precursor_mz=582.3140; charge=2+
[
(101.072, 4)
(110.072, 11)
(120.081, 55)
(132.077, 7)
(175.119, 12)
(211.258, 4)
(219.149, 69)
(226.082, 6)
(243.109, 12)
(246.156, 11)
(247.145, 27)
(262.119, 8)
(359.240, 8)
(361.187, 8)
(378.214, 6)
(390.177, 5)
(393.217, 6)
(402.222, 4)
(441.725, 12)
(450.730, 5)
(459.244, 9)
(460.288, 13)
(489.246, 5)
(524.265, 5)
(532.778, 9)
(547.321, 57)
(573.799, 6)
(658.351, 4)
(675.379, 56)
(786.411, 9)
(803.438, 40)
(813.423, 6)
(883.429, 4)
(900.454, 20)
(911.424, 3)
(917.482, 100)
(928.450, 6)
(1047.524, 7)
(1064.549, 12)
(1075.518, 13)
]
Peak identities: 175.119 = y1 | 246.156 = y2 | 359.240 = y3 | 460.288 = y4 | 547.321 = y5 | 675.379 = y6 | 803.438 = y7 | 402.222 = y7++ | 917.482 = y8 | 459.244 = y8++ | 1064.549 = y9 | 532.778 = y9++ | 247.145 = b2 | 361.187 = b3 | 489.246 = b4 | 658.351 = y6-NH3 | 786.411 = y7-NH3 | 393.217 = y7-H2O++ | 450.730 = y8-NH3++ | 1047.524 = y9-NH3 | 524.265 = y9-NH3++ | 900.454 = b8-H2O | 219.149 = a2 | 573.799 = precursor-NH3++ | 243.109 = int(NQ) | 262.119 = int(FN) | 390.177 = int(FNQ) | 101.072 = imm Q | 120.081 = imm F
Possible peptides: {"VFNQQSTLAR": "almost certain, 99%"}
Chemical formula: C50H82N16O16
Calculated monoisotopic mass: 1162.6095 Da
Precursor error: +3.4 ppm
Protein's organism: Homo sapiens
Measured neutral mass: 1162.613 Da
Residues whose order the peaks leave open: none

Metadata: The sample under study is from Homo sapiens. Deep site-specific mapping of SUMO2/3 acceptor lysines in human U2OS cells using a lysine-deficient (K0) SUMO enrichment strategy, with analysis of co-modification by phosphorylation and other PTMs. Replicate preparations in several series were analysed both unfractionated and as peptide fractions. Proteolysis was carried out with trypsin. How were the ions fragmented? By HCD.